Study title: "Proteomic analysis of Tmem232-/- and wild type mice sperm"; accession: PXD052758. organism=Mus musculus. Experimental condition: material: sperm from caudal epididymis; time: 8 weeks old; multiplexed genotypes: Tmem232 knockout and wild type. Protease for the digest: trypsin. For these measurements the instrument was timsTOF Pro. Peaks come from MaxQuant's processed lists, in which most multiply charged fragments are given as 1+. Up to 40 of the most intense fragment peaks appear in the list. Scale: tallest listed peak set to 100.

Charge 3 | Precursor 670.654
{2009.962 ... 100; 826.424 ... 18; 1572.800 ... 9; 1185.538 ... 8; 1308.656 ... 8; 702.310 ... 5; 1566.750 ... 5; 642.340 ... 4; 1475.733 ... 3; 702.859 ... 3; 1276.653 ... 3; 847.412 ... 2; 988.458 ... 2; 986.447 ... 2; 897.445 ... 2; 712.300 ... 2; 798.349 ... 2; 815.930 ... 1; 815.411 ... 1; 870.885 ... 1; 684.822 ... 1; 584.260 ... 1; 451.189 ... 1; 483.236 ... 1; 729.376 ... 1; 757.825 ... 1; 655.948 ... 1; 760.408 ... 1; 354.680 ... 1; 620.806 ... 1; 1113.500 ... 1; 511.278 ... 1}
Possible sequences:
#1 GC[Carbamidomethyl]VKPC[Carbamidomethyl]PPKC[Carbamidomethyl]PSPC[Carbamidomethyl]LPR, probability 90%
Mods: carbamidomethylation on C2, carbamidomethylation on C6, carbamidomethylation on C10 and carbamidomethylation on C14
Elemental formula: C84H140N26O23S4
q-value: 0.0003
Source protein: Late cornified envelope-like proline-rich protein 1 (Lelp1, Q9DAE3)
Taxon: Mus musculus
Precursor neutral mass: 2008.940 Da
Order not shown by the fragments: G1-V3, K4-C6, P7-K9, P13-R17
Ion assignments:
642.340	y5
729.376	y6
826.424	y7
986.447	y8
1308.656	y11
847.412	y14++
702.310	b6
684.822	b12++
584.260	b10-NH3++
2009.962	precursor
483.236	int KPC[Carbamidomethyl]P